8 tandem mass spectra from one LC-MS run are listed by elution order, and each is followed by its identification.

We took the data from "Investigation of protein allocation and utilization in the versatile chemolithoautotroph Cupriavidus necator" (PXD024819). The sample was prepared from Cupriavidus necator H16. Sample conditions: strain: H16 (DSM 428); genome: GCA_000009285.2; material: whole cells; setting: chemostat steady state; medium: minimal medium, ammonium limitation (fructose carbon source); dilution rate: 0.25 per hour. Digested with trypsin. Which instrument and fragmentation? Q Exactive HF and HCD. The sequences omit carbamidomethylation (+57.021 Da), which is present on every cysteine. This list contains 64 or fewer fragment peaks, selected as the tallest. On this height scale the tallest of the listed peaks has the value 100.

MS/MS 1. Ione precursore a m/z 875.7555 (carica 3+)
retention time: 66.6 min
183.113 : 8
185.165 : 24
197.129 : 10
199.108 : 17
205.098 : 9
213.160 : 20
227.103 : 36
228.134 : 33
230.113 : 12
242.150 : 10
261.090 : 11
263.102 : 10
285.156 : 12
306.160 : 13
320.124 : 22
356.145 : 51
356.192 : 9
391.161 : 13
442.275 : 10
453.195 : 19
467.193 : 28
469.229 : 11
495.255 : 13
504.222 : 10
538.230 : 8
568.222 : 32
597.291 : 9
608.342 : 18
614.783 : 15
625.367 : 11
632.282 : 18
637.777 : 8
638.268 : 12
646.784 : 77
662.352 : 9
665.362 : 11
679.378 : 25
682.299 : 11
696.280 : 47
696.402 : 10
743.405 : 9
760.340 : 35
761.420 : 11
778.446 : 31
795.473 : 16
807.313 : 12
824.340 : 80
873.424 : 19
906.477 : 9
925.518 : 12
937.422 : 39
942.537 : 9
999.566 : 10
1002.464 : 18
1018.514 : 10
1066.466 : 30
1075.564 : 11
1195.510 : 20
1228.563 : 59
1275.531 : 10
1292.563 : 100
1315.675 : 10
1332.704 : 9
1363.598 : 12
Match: LNIGNLAVFGFDAPEEIQQDM(+15.99)MR selected as M+1 (probable); or LNIGNLAVFGFDAPEEIQQDMM(+15.99)R selected as M+1 (unlikely)
The fragments leave the site open.
PTMs: oxidation on M21
Intensity explained: 85%
Bonds covered: 16 of 22
Measured neutral mass: 2624.245 Da (M+1 peak)
Assignments for the leading candidate: internal FG = 205.10, y(3)^2 = 227.10, b(2) = 228.13, internal IQ = 242.15, internal FD = 263.10, internal NIG = 285.16, y(2) = 306.16, internal GFD = 320.12, internal PEE = 356.15, internal GNLA = 356.19, internal GFDA = 391.16, y(3) = 453.20, internal FGFD = 467.19, internal PEEI = 469.23, b(5)-17 = 495.26, y(4)-64 = 504.22, y(4) = 568.22, internal PEEIQ = 597.29, b(6)-17 = 608.34, y(10)-64^2 = 614.78, b(6) = 625.37, y(5)-64 = 632.28, y(10)-18^2 = 637.78, y(10)-17^2 = 638.27, y(10)^2 = 646.78, b(7)-17 = 679.38, y(11)^2 = 682.30, y(5) = 696.28, b(7) = 696.40, y(6)-64 = 760.34, b(8)-17 = 778.45, b(8) = 795.47, y(6)-17 = 807.31, y(6) = 824.34, y(7)-64 = 873.42, b(9)-17 = 925.52, y(7) = 937.42, b(9) = 942.54, b(10) = 999.57, y(8)-64 = 1002.46, y(8) = 1066.47, y(9) = 1195.51, y(10)-64 = 1228.56, y(10)-17 = 1275.53, y(10) = 1292.56, b(13)-17 = 1315.68, b(13) = 1332.70, y(11) = 1363.60

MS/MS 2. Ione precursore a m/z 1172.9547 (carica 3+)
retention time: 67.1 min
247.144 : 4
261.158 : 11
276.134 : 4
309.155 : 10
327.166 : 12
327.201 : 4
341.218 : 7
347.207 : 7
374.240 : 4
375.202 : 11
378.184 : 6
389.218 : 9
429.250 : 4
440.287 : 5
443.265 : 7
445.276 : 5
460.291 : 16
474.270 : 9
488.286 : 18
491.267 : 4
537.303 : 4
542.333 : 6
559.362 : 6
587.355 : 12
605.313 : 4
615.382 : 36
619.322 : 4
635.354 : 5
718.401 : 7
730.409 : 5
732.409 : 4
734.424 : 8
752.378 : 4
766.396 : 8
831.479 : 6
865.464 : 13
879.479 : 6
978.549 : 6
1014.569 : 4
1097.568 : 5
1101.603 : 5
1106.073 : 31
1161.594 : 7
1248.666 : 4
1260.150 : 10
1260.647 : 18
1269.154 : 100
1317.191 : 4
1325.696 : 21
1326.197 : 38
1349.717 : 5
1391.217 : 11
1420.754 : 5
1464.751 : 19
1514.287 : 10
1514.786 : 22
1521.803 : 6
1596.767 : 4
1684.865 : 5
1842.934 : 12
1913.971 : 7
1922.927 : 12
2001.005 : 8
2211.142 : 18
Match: LFAGVVFMLPTQPLSAGTYTATFSGARN(+0.98)GIAINK selected as M+2 (probable)
PTMs: deamidation on N28
Intensity explained: 85%
Bonds covered: 22 of 33
Measured neutral mass: 3515.842 Da (M+2 peak)
Assignments: internal VF = 247.14, b(2) = 261.16, internal FAG = 276.13, internal PTQ-18 = 309.16, internal PTQ = 327.17, internal AGVV = 327.20, y(3) = 374.24, internal FAGV = 375.20, internal VFM = 378.18, b(4) = 389.22, y(4) = 445.28, a(5) = 460.29, b(5) = 488.29, internal VFML = 491.27, internal PTQPL = 537.30, a(6) = 559.36, b(6) = 587.36, y(6) = 615.38, y(7) = 730.41, b(7) = 734.42, b(8) = 865.46, b(9) = 978.55, y(10) = 1014.57, y(22)-17^2 = 1097.57, y(11) = 1101.60, y(22)^2 = 1106.07, y(23)-17^2 = 1161.59, y(12) = 1248.67, y(25)-18^2 = 1260.15, y(25)-17^2 = 1260.65, y(25)^2 = 1269.15, y(26)-17^2 = 1317.19, y(26)^2 = 1325.70, y(26)^2 13C = 1326.20, y(13) = 1349.72, y(27)^2 = 1391.22, y(14) = 1420.75, y(28)^2 = 1464.75, y(29)^2 = 1514.29, y(29)^2 13C = 1514.79, y(15) = 1521.80, y(16) = 1684.87, y(18) = 1842.93, y(19) = 1913.97, y(20) = 2001.01, y(22) = 2211.14

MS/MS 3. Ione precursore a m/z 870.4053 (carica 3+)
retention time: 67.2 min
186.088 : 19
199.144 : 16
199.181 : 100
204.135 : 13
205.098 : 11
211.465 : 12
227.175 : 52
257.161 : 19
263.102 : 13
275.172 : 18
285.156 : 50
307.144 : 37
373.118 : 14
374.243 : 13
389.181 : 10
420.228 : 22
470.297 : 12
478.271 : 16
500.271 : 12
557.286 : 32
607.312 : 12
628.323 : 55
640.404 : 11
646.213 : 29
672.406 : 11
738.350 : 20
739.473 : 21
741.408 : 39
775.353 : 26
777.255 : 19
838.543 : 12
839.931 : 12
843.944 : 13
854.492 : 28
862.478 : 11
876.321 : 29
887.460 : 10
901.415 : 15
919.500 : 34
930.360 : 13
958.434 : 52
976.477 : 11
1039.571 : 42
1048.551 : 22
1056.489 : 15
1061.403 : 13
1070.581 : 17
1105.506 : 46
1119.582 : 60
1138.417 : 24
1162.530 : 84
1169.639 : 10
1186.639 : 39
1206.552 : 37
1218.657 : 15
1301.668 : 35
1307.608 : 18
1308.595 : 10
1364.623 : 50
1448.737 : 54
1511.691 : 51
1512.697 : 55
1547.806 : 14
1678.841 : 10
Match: VGQPDCGTDMVFDFGQLIAHICK selected as M+1 (confident)
PTMs: only the fixed ones
Intensity explained: 41%
Bonds covered: 15 of 22
Measured neutral mass: 2608.194 Da (M+1 peak)
Assignments: a(3) = 257.16, b(3) = 285.16, y(2) = 307.14, internal PDC = 373.12, y(3) = 420.23, y(4) = 557.29, y(5) = 628.32, internal PDCGTD = 646.21, y(6) = 741.41, y(20)^3 = 775.35, y(14)^2 = 839.93, y(7) = 854.49, b(9) = 930.36, y(17)^2 = 976.48, y(9) = 1039.57, y(18)^2 = 1056.49, b(10) = 1061.40, y(20)^2 = 1162.53, y(10) = 1186.64, y(11) = 1301.67, y(12) = 1448.74, y(13) = 1547.81, y(14) = 1678.84

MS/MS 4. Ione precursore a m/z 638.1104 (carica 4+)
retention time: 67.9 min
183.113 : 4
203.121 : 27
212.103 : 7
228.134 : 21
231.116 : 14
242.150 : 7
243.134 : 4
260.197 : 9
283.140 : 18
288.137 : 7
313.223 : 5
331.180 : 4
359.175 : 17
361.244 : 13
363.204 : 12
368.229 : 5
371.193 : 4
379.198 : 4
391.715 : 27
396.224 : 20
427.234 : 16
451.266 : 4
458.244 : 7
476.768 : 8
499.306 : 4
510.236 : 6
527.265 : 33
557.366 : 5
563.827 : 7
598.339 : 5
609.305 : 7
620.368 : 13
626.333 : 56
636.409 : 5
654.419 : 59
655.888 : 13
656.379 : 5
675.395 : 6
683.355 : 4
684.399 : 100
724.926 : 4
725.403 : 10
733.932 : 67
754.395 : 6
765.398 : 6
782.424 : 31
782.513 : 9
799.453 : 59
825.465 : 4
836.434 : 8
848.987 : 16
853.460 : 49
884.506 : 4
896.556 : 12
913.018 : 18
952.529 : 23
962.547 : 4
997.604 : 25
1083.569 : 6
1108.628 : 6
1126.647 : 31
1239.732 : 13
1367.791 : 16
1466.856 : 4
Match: PNALMVVGAVMVGAIETNKPPVTLK (confident)
PTMs: none
Intensity explained: 90%
Bonds covered: 21 of 24
Measured neutral mass: 2548.412 Da
Assignments: internal MV-28 = 203.12, b(2) = 212.10, internal VGA = 228.13, internal MV = 231.12, internal GAI = 242.15, internal IE = 243.13, y(2) = 260.20, b(3) = 283.14, internal MVG = 288.14, internal GAVM = 359.18, y(3) = 361.24, a(4) = 368.23, internal GAIE = 371.19, b(4)-17 = 379.20, b(4) = 396.22, y(9)^2 = 499.31, b(5)-17 = 510.24, b(5) = 527.27, y(5) = 557.37, y(10)^2 = 563.83, a(6) = 598.34, b(6)-17 = 609.31, y(11)^2 = 620.37, b(6) = 626.33, y(6)-18 = 636.41, y(6) = 654.42, y(12)^2 = 655.89, y(13)-18^2 = 675.40, y(13)^2 = 684.40, y(14)-18^2 = 724.93, b(7) = 725.40, y(14)^2 = 733.93, b(8)-17 = 765.40, b(8) = 782.42, y(7) = 782.51, y(15)^2 = 799.45, a(9) = 825.47, b(9)-17 = 836.43, y(16)^2 = 848.99, b(9) = 853.46, y(17)^2 = 884.51, y(8) = 896.56, y(18)^2 = 913.02, b(10) = 952.53, y(19)^2 = 962.55, y(9) = 997.60, b(11) = 1083.57, y(10)-18 = 1108.63, y(10) = 1126.65, y(11) = 1239.73, y(13) = 1367.79, y(14) = 1466.86

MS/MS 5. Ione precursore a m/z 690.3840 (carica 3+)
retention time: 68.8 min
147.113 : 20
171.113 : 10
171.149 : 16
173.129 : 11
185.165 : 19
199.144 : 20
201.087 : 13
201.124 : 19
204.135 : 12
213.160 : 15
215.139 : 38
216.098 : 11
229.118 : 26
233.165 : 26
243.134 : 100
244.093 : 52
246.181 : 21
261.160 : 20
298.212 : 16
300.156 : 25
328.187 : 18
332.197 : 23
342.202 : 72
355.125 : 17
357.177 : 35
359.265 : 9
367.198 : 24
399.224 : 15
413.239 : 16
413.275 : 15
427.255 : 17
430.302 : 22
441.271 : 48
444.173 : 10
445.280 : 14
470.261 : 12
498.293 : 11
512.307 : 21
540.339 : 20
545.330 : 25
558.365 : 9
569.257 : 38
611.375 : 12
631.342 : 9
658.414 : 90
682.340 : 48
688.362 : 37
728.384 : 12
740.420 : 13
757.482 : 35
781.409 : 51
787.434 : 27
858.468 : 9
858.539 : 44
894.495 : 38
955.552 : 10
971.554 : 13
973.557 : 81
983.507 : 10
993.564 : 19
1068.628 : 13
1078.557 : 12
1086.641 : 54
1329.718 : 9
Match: IEVVVAEN(+0.98)QLDTVLDAIVK (probable); or IEVVVAENQ(+0.98)LDTVLDAIVK (unlikely)
The fragments leave the site open.
PTMs: deamidation on N8
Intensity explained: 67%
Bonds covered: 15 of 18
Measured neutral mass: 2068.130 Da
Assignments for the leading candidate: y(1) = 147.11, internal VA = 171.11, internal VV-28 = 171.15, internal TV-28 = 173.13, internal VL-28 = 185.17, internal VV = 199.14, internal AE = 201.09, internal TV = 201.12, internal VL = 213.16, a(2) = 215.14, internal N(+0.98)Q-28 = 216.10, internal EV = 229.12, b(2) = 243.13, internal N(+0.98)Q = 244.09, y(2) = 246.18, internal VVV = 298.21, internal VAE = 300.16, internal EVV = 328.19, b(3) = 342.20, internal N(+0.98)QL = 357.18, y(3) = 359.27, internal VVAE = 399.22, internal LDAI = 413.24, y(4)-17 = 413.28, internal EVVV = 427.26, y(4) = 430.30, b(4) = 441.27, internal AEN(+0.98)Q = 444.17, b(5) = 540.34, y(5) = 545.33, b(6) = 611.38, y(6) = 658.41, b(7) = 740.42, y(7) = 757.48, y(9)-18 = 955.55, y(9) = 973.56, b(9) = 983.51, y(10)-18 = 1068.63, y(10) = 1086.64, y(12) = 1329.72

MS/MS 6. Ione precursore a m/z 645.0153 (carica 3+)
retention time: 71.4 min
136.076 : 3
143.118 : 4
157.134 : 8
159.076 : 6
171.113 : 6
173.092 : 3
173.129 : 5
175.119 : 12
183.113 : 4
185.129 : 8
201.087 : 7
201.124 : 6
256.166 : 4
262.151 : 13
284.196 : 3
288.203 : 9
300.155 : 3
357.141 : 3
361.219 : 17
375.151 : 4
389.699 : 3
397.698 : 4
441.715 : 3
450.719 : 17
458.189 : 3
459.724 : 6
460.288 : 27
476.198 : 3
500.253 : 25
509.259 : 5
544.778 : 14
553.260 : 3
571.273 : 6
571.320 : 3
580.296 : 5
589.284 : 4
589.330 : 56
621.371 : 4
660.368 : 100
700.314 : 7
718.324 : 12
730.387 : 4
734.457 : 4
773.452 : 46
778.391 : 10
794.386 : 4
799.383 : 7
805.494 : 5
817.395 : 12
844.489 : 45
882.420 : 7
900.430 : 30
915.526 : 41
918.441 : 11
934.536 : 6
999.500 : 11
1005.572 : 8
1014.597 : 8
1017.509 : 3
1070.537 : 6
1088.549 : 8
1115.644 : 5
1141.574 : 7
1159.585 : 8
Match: TGSETLEVTVAAIAEVVSR selected as M+1 (confident)
PTMs: none
Intensity explained: 79%
Bonds covered: 16 of 18
Measured neutral mass: 1932.024 Da (M+1 peak)
Assignments: internal VA-28 = 143.12, internal AI-28 = 157.13, b(2) = 159.08, internal VA = 171.11, internal AE-28 = 173.09, internal VT-28 = 173.13, y(1) = 175.12, internal VT-18 = 183.11, internal AI = 185.13, internal AE = 201.09, internal VT = 201.12, internal AAI = 256.17, y(2) = 262.15, internal AEV = 300.16, b(4)-18 = 357.14, y(3) = 361.22, b(4) = 375.15, b(5)-18 = 458.19, y(4) = 460.29, b(5) = 476.20, b(6)-18 = 571.27, y(5)-18 = 571.32, b(6) = 589.28, y(5) = 589.33, y(6) = 660.37, b(7)-18 = 700.31, b(7) = 718.32, y(7) = 773.45, b(8)-18 = 799.38, b(8) = 817.40, y(8) = 844.49, b(9)-18 = 900.43, y(9) = 915.53, b(9) = 918.44, b(10)-18 = 999.50, y(10) = 1014.60, b(10) = 1017.51, b(11)-18 = 1070.54, b(11) = 1088.55, y(11) = 1115.64, b(12)-18 = 1141.57, b(12) = 1159.59

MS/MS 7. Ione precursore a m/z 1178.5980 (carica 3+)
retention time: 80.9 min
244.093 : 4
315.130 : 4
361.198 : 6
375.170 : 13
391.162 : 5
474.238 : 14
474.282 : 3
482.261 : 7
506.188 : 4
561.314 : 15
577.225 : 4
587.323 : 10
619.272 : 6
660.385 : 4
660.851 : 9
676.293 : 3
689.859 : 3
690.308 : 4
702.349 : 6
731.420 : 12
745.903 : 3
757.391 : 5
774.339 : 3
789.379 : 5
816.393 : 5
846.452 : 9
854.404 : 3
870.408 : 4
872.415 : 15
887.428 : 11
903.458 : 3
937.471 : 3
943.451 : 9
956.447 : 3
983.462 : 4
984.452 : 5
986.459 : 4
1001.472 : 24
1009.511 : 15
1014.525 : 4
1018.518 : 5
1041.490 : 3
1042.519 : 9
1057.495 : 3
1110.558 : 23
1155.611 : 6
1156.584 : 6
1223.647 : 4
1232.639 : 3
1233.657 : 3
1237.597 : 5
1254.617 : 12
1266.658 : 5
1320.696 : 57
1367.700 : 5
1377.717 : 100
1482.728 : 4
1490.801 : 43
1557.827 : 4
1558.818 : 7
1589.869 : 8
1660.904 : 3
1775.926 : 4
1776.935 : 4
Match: NLM(+15.99)VLDGGANPGVLDFQDAVIGPITYDAVSLWR selected as M+1 (confident)
PTMs: oxidation on M3
Intensity explained: 80%
Bonds covered: 25 of 32
Measured neutral mass: 3532.772 Da (M+1 peak)
Assignments: internal QD = 244.09, internal QDA = 315.13, y(2) = 361.20, b(3) = 375.17, internal DFQ = 391.16, b(4) = 474.24, y(3) = 474.28, internal PGVLD = 482.26, internal DFQD = 506.19, y(4) = 561.31, b(5) = 587.32, y(5) = 660.39, y(11)^2 = 660.85, b(6) = 702.35, y(6) = 731.42, y(13)^2 = 745.90, b(8) = 816.39, y(7) = 846.45, b(9)-17 = 870.41, b(9) = 887.43, b(10)-64 = 937.47, b(10)-18 = 983.46, b(10)-17 = 984.45, b(10) = 1001.47, y(8) = 1009.51, y(9) = 1110.56, y(10) = 1223.65, b(13)-17 = 1237.60, b(13) = 1254.62, y(23)^2 = 1266.66, y(11) = 1320.70, b(14) = 1367.70, y(12) = 1377.72, b(15) = 1482.73, y(13) = 1490.80, y(14) = 1589.87, y(15) = 1660.90, y(16) = 1775.93, y(16) 13C = 1776.94

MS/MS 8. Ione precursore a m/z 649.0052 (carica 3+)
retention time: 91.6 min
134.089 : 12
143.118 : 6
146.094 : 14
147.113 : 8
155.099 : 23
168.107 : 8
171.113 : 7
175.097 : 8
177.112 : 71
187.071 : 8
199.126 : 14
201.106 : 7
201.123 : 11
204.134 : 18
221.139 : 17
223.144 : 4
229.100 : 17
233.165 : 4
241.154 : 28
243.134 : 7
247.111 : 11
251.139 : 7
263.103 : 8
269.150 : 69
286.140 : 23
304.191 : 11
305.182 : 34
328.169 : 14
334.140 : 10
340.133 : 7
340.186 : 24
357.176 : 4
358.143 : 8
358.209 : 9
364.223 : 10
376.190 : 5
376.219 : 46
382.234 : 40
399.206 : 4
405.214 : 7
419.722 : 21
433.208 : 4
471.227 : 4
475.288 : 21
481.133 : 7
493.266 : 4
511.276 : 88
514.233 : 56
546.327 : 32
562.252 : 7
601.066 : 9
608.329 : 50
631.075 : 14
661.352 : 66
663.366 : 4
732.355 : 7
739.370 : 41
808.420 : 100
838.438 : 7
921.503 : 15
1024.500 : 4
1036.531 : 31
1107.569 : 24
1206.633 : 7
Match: (+26.02)-ELLEPMVADLFDAVATGK (probable)
PTMs: an acetaldehyde adduct on the N-terminus
Intensity explained: 78%
Bonds covered: 16 of 17
Measured neutral mass: 1943.994 Da
Assignments: internal VA-28 = 143.12, y(1) = 147.11, internal VA = 171.11, internal AD = 187.07, internal PM-28 = 201.11, y(2) = 204.13, internal PM = 229.10, a(2) = 241.15, internal LE = 243.13, b(2)-18 = 251.14, internal FD = 263.10, b(2) = 269.15, internal VAD = 286.14, y(3) = 305.18, internal PMV = 328.17, internal FDA = 334.14, internal EPM-18 = 340.13, internal LEP = 340.19, internal DAVA = 357.18, internal EPM = 358.14, y(4)-18 = 358.21, b(3)-18 = 364.22, internal DLF = 376.19, y(4) = 376.22, b(3) = 382.23, internal PMVA = 399.21, internal FDAV = 433.21, internal LEPM = 471.23, y(5) = 475.29, b(4)-18 = 493.27, b(4) = 511.28, internal PMVAD = 514.23, y(6) = 546.33, b(5) = 608.33, y(7) = 661.35, b(6) = 739.37, y(8) = 808.42, b(7) = 838.44, y(9) = 921.50, b(9) = 1024.50, y(10) = 1036.53, y(11) = 1107.57, y(12) = 1206.63